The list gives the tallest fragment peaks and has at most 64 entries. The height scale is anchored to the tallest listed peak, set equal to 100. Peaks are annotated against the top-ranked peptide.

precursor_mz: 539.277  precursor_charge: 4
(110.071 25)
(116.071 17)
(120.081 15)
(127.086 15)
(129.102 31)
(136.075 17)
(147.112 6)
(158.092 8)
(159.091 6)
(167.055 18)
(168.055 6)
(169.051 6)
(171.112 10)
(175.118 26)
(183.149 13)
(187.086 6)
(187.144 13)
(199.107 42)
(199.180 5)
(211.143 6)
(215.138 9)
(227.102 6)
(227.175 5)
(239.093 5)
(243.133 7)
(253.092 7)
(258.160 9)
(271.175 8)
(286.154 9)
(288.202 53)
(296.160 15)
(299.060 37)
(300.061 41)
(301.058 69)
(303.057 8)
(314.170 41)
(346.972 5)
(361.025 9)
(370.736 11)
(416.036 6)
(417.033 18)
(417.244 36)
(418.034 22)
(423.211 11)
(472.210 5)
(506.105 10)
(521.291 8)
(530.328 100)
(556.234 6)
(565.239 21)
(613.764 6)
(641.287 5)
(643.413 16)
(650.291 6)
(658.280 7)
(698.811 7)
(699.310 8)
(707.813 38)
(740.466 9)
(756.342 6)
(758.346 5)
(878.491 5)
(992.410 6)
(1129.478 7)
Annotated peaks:
- y1 +R, 175.12
- y2 +L, 288.20
- y3 +E, 417.24
- y4 +L, 530.33
- y5 +L, 643.41
- y6 +P, 740.47
- y6^2+, 370.74
- b2 +VW, 286.15
- b3 +H, 423.21
- b12^2+, 707.81
- b12^3+, 472.21
- b13^2+ +P, 756.34
- y1-17, 158.09
- y2-17, 271.18
- b12-18^2+, 698.81
- a2, 258.16
- Imm-H, 110.07
- Imm-W, 159.09
- b12-18^2+ M+1, 699.31
Candidate sequences:
1) VWHDKDKDTSSDPLLELR	99%
Modifications: none | Calculated monoisotopic mass: 2153.0753 Da | Cleavages seen: 8 of 17 | Protein: WD repeat-containing protein 74 (WDR74, Q6RFH5) | Measured neutral mass: 2153.079 Da

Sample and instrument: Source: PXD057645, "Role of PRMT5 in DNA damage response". The sample was sourced from Homo sapiens. The sample: treatment: untreated. Protease: trypsin. Spectra were acquired by HCD fragmentation; the instrument was Orbitrap Exploris 240.